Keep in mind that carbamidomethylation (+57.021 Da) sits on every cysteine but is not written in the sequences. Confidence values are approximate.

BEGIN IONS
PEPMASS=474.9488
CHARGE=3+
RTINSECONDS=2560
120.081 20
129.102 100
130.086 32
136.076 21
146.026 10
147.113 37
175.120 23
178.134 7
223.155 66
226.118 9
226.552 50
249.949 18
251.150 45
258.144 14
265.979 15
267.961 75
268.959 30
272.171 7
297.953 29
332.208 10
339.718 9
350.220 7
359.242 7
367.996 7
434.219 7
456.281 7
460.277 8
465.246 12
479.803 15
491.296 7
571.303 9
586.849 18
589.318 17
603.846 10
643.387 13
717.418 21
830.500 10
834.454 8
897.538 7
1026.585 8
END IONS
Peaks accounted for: 147.113: y1 | 460.277: y4 | 589.318: y5 | 717.418: y6 | 830.500: y7 | 479.803: y8++ | 586.849: y10++ | 643.387: y11++ | 251.150: b2 | 350.220: b3 | 465.246: b4 | 129.102: y1-H2O | 130.086: y1-NH3 | 258.144: y2-H2O | 571.303: y5-H2O | 332.208: b3-H2O | 223.155: a2 | 456.281: internal IVDK
Putative IDs:
#1 HIVDKLKELAEK	confident
Mods: none
Elemental formula: C64H111N17O19
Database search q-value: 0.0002
Protein match: M42 family peptidase (CBS1_07220, A0AAE5XCM4)
Protein positions: 257-268
Neutral mass: 1421.825 Da

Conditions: The sample originates from Fervidobacterium changbaicum. The sample: strain: CBS-1; genome: CP026721. The sample was digested using trypsin. MS/MS acquired on Orbitrap Exploris 480.